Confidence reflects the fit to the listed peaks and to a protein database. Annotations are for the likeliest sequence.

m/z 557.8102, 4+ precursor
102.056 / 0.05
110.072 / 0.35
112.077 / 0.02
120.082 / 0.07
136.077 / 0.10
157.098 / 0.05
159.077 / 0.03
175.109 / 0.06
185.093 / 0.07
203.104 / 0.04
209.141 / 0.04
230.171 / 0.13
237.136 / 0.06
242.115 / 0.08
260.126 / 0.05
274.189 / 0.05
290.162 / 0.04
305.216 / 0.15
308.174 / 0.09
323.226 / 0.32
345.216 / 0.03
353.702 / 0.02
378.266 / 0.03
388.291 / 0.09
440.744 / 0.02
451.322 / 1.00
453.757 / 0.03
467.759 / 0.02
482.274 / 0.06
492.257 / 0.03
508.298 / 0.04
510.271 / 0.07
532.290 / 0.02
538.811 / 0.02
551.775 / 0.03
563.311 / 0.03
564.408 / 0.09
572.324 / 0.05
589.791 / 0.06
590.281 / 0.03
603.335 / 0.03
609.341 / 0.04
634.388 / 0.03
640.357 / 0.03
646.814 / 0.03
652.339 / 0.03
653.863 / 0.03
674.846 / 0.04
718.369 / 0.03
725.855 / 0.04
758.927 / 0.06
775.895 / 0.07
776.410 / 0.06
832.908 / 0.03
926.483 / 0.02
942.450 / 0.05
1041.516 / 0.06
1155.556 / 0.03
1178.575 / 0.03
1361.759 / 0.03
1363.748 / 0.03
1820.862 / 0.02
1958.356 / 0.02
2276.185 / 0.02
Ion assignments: 451.322 [y1 +K[TMTpro]]; 564.408 [y2 +L]; 776.410 [y10 2+]; 572.324 [b8 2+]; 653.863 [b9 2+ +Y]; 718.369 [b10 2+ +E]; 775.895 [b11 2+ +D]; 832.908 [b12 2+ +N]; 274.189 [y2-NH3 2+]; 563.311 [b8-H2O 2+]; 378.266 [a1]; 159.077 [internal-TG]; 209.141 [internal-HV-CO]; 237.136 [internal-HV]; 308.174 [internal-GLH]; 102.056 [imm(E)]; 110.072 [imm(H)]; 136.077 [imm(Y)]; 305.216 [cleaved tag]
Sequence: [TMTpro]-TTGLHVTEYEDNLK[TMTpro] (near certain)
Modified residues: a TMTpro tag on the N-terminus and a TMTpro tag on K14 | Molecular formula: C86[13C]14H160N20[15N]4O32 | Mass error: +6.1 ppm | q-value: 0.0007 | Observed mass: 2227.212 Da

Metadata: The sample was sourced from Mus musculus. Experimental condition: material: medial prefrontal cortex. Enzymatic digestion was performed using trypsin. Tandem mass spectra were obtained on Orbitrap Fusion Lumos.